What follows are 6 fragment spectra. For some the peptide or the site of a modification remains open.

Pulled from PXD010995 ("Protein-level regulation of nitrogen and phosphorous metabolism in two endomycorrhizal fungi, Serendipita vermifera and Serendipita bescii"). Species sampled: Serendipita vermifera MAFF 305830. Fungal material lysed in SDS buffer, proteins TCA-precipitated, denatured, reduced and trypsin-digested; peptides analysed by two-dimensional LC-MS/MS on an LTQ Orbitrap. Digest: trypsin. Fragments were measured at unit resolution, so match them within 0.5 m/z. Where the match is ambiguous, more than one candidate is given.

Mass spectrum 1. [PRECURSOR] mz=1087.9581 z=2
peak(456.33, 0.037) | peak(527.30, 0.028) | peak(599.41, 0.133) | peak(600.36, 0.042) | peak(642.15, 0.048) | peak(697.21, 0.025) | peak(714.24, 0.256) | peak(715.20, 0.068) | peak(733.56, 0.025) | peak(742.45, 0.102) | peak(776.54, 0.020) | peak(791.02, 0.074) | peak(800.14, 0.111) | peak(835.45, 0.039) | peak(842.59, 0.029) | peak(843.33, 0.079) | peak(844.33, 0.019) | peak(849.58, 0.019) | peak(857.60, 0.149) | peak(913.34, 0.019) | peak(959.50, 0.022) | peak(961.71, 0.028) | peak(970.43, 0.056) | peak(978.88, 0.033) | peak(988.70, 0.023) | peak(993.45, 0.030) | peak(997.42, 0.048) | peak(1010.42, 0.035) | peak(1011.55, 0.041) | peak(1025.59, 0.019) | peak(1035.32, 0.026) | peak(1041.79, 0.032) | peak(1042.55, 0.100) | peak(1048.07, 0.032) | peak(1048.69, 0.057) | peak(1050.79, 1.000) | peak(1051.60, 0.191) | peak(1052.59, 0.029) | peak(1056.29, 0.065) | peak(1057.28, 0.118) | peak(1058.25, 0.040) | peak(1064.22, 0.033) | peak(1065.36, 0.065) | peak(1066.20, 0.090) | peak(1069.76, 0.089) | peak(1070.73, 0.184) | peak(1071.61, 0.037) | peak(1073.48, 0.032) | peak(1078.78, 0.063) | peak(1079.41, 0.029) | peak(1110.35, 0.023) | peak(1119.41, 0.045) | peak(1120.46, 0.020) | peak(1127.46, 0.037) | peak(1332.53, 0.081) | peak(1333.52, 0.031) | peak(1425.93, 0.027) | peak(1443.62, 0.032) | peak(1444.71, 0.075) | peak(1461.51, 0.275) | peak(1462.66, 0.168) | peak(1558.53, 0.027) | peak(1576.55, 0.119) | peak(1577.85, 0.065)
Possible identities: {"AFNEDDEVNAPC[+57.0215]GGAAASTTR with a sodium ion in place of a proton (+21.982 Da); the site is not settled": "toss-up, 40%", "another sequence or form": "toss-up, 60%"}
What each peak is:
peak(456.33, 0.037) ? | peak(527.30, 0.028) ? | peak(599.41, 0.133) b5 | peak(600.36, 0.042) b5 isotope | peak(642.15, 0.048) ? | peak(697.21, 0.025) b6-NH3 | peak(714.24, 0.256) b6 | peak(715.20, 0.068) b6 isotope | peak(733.56, 0.025) ? | peak(742.45, 0.102) ? | peak(776.54, 0.020) ? | peak(791.02, 0.074) ? | peak(800.14, 0.111) ? | peak(835.45, 0.039) ? | peak(842.59, 0.029) ? | peak(843.33, 0.079) b7 | peak(844.33, 0.019) b7 isotope | peak(849.58, 0.019) ? | peak(857.60, 0.149) ? | peak(913.34, 0.019) ? | peak(959.50, 0.022) ? | peak(961.71, 0.028) ? | peak(970.43, 0.056) ? | peak(978.88, 0.033) y19++ | peak(988.70, 0.023) ? | peak(993.45, 0.030) ? | peak(997.42, 0.048) ? | peak(1010.42, 0.035) ? | peak(1011.55, 0.041) ? | peak(1025.59, 0.019) ? | peak(1035.32, 0.026) ? | peak(1041.79, 0.032) ? | peak(1042.55, 0.100) ? | peak(1048.07, 0.032) ? | peak(1048.69, 0.057) ? | peak(1050.79, 1.000) ? | peak(1051.60, 0.191) ? | peak(1052.59, 0.029) ? | peak(1056.29, 0.065) b9 | peak(1057.28, 0.118) ? | peak(1058.25, 0.040) ? | peak(1064.22, 0.033) ? | peak(1065.36, 0.065) ? | peak(1066.20, 0.090) ? | peak(1069.76, 0.089) ? | peak(1070.73, 0.184) ? | peak(1071.61, 0.037) ? | peak(1073.48, 0.032) ? | peak(1078.78, 0.063) ? | peak(1079.41, 0.029) ? | peak(1110.35, 0.023) b10-NH3 | peak(1119.41, 0.045) y12 | peak(1120.46, 0.020) y12 isotope | peak(1127.46, 0.037) b10 | peak(1332.53, 0.081) y14 | peak(1333.52, 0.031) y14 isotope | peak(1425.93, 0.027) ? | peak(1443.62, 0.032) y15-H2O | peak(1444.71, 0.075) y15-NH3 | peak(1461.51, 0.275) y15 | peak(1462.66, 0.168) y15 isotope | peak(1558.53, 0.027) y16-H2O | peak(1576.55, 0.119) y16 | peak(1577.85, 0.065) ?

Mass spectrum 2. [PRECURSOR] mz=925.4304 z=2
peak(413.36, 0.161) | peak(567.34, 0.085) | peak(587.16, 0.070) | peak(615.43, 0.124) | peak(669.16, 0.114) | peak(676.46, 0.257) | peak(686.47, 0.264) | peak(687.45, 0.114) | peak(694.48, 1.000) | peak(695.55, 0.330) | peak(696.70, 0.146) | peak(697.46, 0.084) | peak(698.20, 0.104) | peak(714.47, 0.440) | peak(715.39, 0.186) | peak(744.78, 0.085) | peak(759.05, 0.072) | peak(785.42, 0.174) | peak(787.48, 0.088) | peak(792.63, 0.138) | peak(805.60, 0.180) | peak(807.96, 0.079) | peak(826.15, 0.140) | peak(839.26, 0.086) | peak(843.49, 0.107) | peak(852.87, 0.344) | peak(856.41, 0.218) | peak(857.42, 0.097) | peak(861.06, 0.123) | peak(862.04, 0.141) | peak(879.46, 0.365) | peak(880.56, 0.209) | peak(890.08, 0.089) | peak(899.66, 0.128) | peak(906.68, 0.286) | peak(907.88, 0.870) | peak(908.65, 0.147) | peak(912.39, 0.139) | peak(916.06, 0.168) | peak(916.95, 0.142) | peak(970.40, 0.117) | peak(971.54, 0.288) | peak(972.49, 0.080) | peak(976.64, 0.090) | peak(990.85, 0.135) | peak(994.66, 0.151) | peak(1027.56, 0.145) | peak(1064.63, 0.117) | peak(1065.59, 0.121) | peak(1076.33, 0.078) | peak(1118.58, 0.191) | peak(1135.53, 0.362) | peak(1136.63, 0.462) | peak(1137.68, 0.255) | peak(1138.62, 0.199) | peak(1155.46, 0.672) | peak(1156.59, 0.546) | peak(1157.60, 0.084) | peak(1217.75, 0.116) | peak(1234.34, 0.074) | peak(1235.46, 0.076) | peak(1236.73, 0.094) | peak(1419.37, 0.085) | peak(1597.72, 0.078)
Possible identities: {"AYENHVAAN[+0.9840]GQPPSHEK": "likely, 75%", "AYENHVAANGQ[+0.9840]PPSHEK": "long shot, 15%", "AYENHVAANGQPPSHEK with an M+1 precursor": "long shot, 10%"}
What each peak is, taking the likeliest candidate:
peak(413.36, 0.161) y3 | peak(567.34, 0.085) ? | peak(587.16, 0.070) ? | peak(615.43, 0.124) b5 | peak(669.16, 0.114) ? | peak(676.46, 0.257) y6-H2O | peak(686.47, 0.264) a6 | peak(687.45, 0.114) ? | peak(694.48, 1.000) y6 | peak(695.55, 0.330) y6 isotope | peak(696.70, 0.146) ? | peak(697.46, 0.084) ? | peak(698.20, 0.104) ? | peak(714.47, 0.440) b6 | peak(715.39, 0.186) b6 isotope | peak(744.78, 0.085) ? | peak(759.05, 0.072) ? | peak(785.42, 0.174) b7 | peak(787.48, 0.088) ? | peak(792.63, 0.138) ? | peak(805.60, 0.180) ? | peak(807.96, 0.079) ? | peak(826.15, 0.140) ? | peak(839.26, 0.086) ? | peak(843.49, 0.107) ? | peak(852.87, 0.344) ? | peak(856.41, 0.218) b8 | peak(857.42, 0.097) b8 isotope | peak(861.06, 0.123) ? | peak(862.04, 0.141) ? | peak(879.46, 0.365) y8 | peak(880.56, 0.209) y8 isotope | peak(890.08, 0.089) y16++ | peak(899.66, 0.128) ? | peak(906.68, 0.286) ? | peak(907.88, 0.870) ? | peak(908.65, 0.147) ? | peak(912.39, 0.139) ? | peak(916.06, 0.168) ? | peak(916.95, 0.142) ? | peak(970.40, 0.117) ? | peak(971.54, 0.288) b9 | peak(972.49, 0.080) b9 isotope | peak(976.64, 0.090) ? | peak(990.85, 0.135) ? | peak(994.66, 0.151) y9 | peak(1027.56, 0.145) ? | peak(1064.63, 0.117) ? | peak(1065.59, 0.121) y10 | peak(1076.33, 0.078) ? | peak(1118.58, 0.191) y11-H2O | peak(1135.53, 0.362) ? | peak(1136.63, 0.462) y11 | peak(1137.68, 0.255) y11 isotope | peak(1138.62, 0.199) ? | peak(1155.46, 0.672) ? | peak(1156.59, 0.546) ? | peak(1157.60, 0.084) ? | peak(1217.75, 0.116) ? | peak(1234.34, 0.074) ? | peak(1235.46, 0.076) ? | peak(1236.73, 0.094) ? | peak(1419.37, 0.085) ? | peak(1597.72, 0.078) y15-H2O

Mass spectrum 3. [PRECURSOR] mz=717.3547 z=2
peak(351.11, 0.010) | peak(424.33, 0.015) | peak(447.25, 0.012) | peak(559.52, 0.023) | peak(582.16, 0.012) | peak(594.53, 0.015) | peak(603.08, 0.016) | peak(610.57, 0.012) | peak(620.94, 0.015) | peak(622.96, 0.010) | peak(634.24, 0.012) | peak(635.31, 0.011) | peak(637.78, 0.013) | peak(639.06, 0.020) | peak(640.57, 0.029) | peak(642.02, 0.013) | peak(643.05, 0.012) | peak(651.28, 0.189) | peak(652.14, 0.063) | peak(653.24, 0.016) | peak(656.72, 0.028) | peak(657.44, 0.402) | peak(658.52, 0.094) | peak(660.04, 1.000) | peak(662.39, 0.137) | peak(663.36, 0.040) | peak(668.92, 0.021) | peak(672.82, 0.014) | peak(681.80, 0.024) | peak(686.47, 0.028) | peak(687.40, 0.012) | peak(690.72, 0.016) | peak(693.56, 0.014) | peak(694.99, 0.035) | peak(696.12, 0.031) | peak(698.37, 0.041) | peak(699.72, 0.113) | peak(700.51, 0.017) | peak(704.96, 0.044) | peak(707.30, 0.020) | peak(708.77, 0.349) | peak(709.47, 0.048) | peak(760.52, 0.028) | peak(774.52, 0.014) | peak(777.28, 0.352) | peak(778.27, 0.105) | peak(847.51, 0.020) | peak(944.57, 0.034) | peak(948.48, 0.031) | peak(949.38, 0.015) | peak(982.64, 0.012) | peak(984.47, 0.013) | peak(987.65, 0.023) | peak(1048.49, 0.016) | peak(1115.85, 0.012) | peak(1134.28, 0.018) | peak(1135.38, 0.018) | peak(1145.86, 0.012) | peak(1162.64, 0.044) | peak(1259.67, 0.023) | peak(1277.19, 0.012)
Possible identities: no confident match

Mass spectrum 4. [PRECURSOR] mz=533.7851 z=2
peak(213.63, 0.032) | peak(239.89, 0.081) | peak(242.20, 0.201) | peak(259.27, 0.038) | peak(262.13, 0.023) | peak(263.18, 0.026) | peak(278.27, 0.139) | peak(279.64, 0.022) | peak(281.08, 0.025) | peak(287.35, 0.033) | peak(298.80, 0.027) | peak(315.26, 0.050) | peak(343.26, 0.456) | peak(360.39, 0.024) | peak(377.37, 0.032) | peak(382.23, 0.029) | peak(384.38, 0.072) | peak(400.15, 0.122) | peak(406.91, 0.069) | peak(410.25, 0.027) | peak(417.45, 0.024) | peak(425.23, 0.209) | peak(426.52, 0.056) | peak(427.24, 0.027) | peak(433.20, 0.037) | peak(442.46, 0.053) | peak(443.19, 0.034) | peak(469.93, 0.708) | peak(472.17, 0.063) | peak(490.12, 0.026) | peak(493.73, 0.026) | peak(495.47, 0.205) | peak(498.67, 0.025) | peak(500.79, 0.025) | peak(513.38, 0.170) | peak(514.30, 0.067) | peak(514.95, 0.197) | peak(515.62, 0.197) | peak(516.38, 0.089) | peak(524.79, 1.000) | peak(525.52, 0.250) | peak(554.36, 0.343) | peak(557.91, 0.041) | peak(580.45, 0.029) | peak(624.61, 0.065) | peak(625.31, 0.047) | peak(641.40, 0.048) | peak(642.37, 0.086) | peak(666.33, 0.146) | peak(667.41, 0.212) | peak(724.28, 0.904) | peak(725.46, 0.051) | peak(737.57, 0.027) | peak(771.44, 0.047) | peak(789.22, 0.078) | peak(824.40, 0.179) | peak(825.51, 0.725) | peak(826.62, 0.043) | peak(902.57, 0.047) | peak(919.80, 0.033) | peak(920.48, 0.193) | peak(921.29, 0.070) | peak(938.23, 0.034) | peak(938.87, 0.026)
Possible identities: {"GAITGLQ[+0.9840]FMK": "near certain, 99%"}
What each peak is:
peak(213.63, 0.032) ? | peak(239.89, 0.081) ? | peak(242.20, 0.201) b3 | peak(259.27, 0.038) ? | peak(262.13, 0.023) ? | peak(263.18, 0.026) ? | peak(278.27, 0.139) y2 | peak(279.64, 0.022) ? | peak(281.08, 0.025) ? | peak(287.35, 0.033) ? | peak(298.80, 0.027) ? | peak(315.26, 0.050) a4 | peak(343.26, 0.456) b4 | peak(360.39, 0.024) ? | peak(377.37, 0.032) ? | peak(382.23, 0.029) b5-H2O | peak(384.38, 0.072) ? | peak(400.15, 0.122) b5 | peak(406.91, 0.069) ? | peak(410.25, 0.027) ? | peak(417.45, 0.024) ? | peak(425.23, 0.209) y3 | peak(426.52, 0.056) ? | peak(427.24, 0.027) ? | peak(433.20, 0.037) ? | peak(442.46, 0.053) ? | peak(443.19, 0.034) ? | peak(469.93, 0.708) y8++ | peak(472.17, 0.063) ? | peak(490.12, 0.026) ? | peak(493.73, 0.026) ? | peak(495.47, 0.205) b6-H2O | peak(498.67, 0.025) ? | peak(500.79, 0.025) ? | peak(513.38, 0.170) b6 | peak(514.30, 0.067) b6 isotope | peak(514.95, 0.197) ? | peak(515.62, 0.197) ? | peak(516.38, 0.089) ? | peak(524.79, 1.000) precursor-H2O++ | peak(525.52, 0.250) ? | peak(554.36, 0.343) y4 | peak(557.91, 0.041) ? | peak(580.45, 0.029) ? | peak(624.61, 0.065) ? | peak(625.31, 0.047) b7-NH3 | peak(641.40, 0.048) ? | peak(642.37, 0.086) b7 | peak(666.33, 0.146) ? | peak(667.41, 0.212) y5 | peak(724.28, 0.904) y6 | peak(725.46, 0.051) y6 isotope | peak(737.57, 0.027) ? | peak(771.44, 0.047) b8-H2O | peak(789.22, 0.078) ? | peak(824.40, 0.179) ? | peak(825.51, 0.725) y7 | peak(826.62, 0.043) y7 isotope | peak(902.57, 0.047) b9-H2O | peak(919.80, 0.033) ? | peak(920.48, 0.193) b9 | peak(921.29, 0.070) b9 isotope | peak(938.23, 0.034) ? | peak(938.87, 0.026) ?

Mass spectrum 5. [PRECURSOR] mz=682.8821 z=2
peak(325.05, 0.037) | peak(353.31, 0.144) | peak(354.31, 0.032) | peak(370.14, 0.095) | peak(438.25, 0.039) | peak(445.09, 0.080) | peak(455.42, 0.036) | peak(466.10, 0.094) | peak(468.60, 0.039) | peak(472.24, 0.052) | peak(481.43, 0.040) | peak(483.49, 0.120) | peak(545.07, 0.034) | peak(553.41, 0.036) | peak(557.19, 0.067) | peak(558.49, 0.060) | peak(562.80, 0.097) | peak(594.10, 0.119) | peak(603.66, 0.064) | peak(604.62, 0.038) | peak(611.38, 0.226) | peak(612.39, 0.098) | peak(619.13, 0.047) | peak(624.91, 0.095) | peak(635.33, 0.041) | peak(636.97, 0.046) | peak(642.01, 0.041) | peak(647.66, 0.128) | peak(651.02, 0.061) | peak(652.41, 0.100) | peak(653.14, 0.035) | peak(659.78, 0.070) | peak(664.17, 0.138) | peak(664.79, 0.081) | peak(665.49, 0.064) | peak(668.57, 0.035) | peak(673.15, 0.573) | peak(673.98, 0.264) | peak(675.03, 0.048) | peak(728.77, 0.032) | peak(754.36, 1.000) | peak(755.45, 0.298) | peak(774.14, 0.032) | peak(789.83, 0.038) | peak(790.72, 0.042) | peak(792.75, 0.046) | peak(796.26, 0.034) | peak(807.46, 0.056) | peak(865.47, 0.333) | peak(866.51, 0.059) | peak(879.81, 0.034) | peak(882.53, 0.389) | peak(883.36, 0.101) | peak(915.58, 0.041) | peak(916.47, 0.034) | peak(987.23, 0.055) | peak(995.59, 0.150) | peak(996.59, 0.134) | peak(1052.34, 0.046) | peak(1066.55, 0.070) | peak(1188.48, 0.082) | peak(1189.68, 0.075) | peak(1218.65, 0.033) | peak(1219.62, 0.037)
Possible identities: {"GALQIQPVLD[-18.0106]NSK": "toss-up, 55%", "GALQIQPVLDNS[-18.0106]K": "long shot, 30%"}
What each peak is, taking the likeliest candidate:
peak(325.05, 0.037) ? | peak(353.31, 0.144) b4-NH3 | peak(354.31, 0.032) b4-NH3 isotope | peak(370.14, 0.095) b4 | peak(438.25, 0.039) ? | peak(445.09, 0.080) y4 | peak(455.42, 0.036) a5 | peak(466.10, 0.094) b5-NH3 | peak(468.60, 0.039) ? | peak(472.24, 0.052) ? | peak(481.43, 0.040) ? | peak(483.49, 0.120) b5 | peak(545.07, 0.034) ? | peak(553.41, 0.036) ? | peak(557.19, 0.067) ? | peak(558.49, 0.060) y5 | peak(562.80, 0.097) y10++ | peak(594.10, 0.119) ? | peak(603.66, 0.064) ? | peak(604.62, 0.038) ? | peak(611.38, 0.226) b6 | peak(612.39, 0.098) b6 isotope | peak(619.13, 0.047) ? | peak(624.91, 0.095) ? | peak(635.33, 0.041) ? | peak(636.97, 0.046) ? | peak(642.01, 0.041) ? | peak(647.66, 0.128) ? | peak(651.02, 0.061) ? | peak(652.41, 0.100) ? | peak(653.14, 0.035) ? | peak(659.78, 0.070) ? | peak(664.17, 0.138) ? | peak(664.79, 0.081) ? | peak(665.49, 0.064) ? | peak(668.57, 0.035) ? | peak(673.15, 0.573) ? | peak(673.98, 0.264) ? | peak(675.03, 0.048) ? | peak(728.77, 0.032) ? | peak(754.36, 1.000) y7 | peak(755.45, 0.298) y7 isotope | peak(774.14, 0.032) ? | peak(789.83, 0.038) ? | peak(790.72, 0.042) ? | peak(792.75, 0.046) ? | peak(796.26, 0.034) ? | peak(807.46, 0.056) b8 | peak(865.47, 0.333) y8-NH3 | peak(866.51, 0.059) y8-NH3 isotope | peak(879.81, 0.034) ? | peak(882.53, 0.389) y8 | peak(883.36, 0.101) y8 isotope | peak(915.58, 0.041) ? | peak(916.47, 0.034) ? | peak(987.23, 0.055) ? | peak(995.59, 0.150) y9 | peak(996.59, 0.134) ? | peak(1052.34, 0.046) ? | peak(1066.55, 0.070) ? | peak(1188.48, 0.082) ? | peak(1189.68, 0.075) ? | peak(1218.65, 0.033) ? | peak(1219.62, 0.037) y11-NH3

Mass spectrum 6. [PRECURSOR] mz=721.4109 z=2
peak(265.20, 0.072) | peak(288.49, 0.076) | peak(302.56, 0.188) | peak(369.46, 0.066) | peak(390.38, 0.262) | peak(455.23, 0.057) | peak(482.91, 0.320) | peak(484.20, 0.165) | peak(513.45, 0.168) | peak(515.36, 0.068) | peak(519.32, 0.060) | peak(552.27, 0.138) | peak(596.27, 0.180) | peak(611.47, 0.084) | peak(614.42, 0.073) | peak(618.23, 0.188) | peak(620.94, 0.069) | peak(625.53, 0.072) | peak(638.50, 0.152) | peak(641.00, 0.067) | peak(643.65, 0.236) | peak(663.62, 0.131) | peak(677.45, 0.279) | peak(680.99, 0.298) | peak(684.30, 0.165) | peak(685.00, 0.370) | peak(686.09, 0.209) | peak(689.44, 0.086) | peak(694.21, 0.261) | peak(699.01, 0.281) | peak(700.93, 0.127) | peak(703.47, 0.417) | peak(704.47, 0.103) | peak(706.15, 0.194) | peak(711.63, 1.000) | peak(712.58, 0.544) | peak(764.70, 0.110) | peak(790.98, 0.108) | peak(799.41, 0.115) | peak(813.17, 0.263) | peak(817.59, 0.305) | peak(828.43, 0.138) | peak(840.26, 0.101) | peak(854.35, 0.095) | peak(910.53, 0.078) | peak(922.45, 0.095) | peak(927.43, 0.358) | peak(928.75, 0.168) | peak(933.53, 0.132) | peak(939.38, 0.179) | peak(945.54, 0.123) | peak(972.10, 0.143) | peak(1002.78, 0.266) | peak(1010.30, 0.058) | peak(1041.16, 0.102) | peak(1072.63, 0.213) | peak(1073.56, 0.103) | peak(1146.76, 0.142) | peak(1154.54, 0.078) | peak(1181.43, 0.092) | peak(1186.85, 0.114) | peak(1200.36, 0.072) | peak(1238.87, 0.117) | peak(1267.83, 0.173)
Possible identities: {"[+57.0215]-VVLAGQSSGANIIR": "likely, 75%", "another sequence or form": "long shot, 25%"}
What each peak is:
peak(265.20, 0.072) ? | peak(288.49, 0.076) y2 | peak(302.56, 0.188) ? | peak(369.46, 0.066) b3 | peak(390.38, 0.262) ? | peak(455.23, 0.057) ? | peak(482.91, 0.320) ? | peak(484.20, 0.165) ? | peak(513.45, 0.168) ? | peak(515.36, 0.068) y4 | peak(519.32, 0.060) ? | peak(552.27, 0.138) ? | peak(596.27, 0.180) ? | peak(611.47, 0.084) ? | peak(614.42, 0.073) ? | peak(618.23, 0.188) ? | peak(620.94, 0.069) ? | peak(625.53, 0.072) ? | peak(638.50, 0.152) ? | peak(641.00, 0.067) ? | peak(643.65, 0.236) y6 or y13++ | peak(663.62, 0.131) ? | peak(677.45, 0.279) ? | peak(680.99, 0.298) ? | peak(684.30, 0.165) ? | peak(685.00, 0.370) ? | peak(686.09, 0.209) ? | peak(689.44, 0.086) ? | peak(694.21, 0.261) ? | peak(699.01, 0.281) ? | peak(700.93, 0.127) ? | peak(703.47, 0.417) ? | peak(704.47, 0.103) ? | peak(706.15, 0.194) ? | peak(711.63, 1.000) ? | peak(712.58, 0.544) ? | peak(764.70, 0.110) ? | peak(790.98, 0.108) ? | peak(799.41, 0.115) ? | peak(813.17, 0.263) ? | peak(817.59, 0.305) y8 | peak(828.43, 0.138) ? | peak(840.26, 0.101) ? | peak(854.35, 0.095) ? | peak(910.53, 0.078) b10-NH3 | peak(922.45, 0.095) ? | peak(927.43, 0.358) b10 | peak(928.75, 0.168) ? | peak(933.53, 0.132) ? | peak(939.38, 0.179) ? | peak(945.54, 0.123) y9 | peak(972.10, 0.143) ? | peak(1002.78, 0.266) y10 | peak(1010.30, 0.058) ? | peak(1041.16, 0.102) ? | peak(1072.63, 0.213) ? | peak(1073.56, 0.103) ? | peak(1146.76, 0.142) ? | peak(1154.54, 0.078) b12 | peak(1181.43, 0.092) ? | peak(1186.85, 0.114) y12 | peak(1200.36, 0.072) ? | peak(1238.87, 0.117) ? | peak(1267.83, 0.173) b13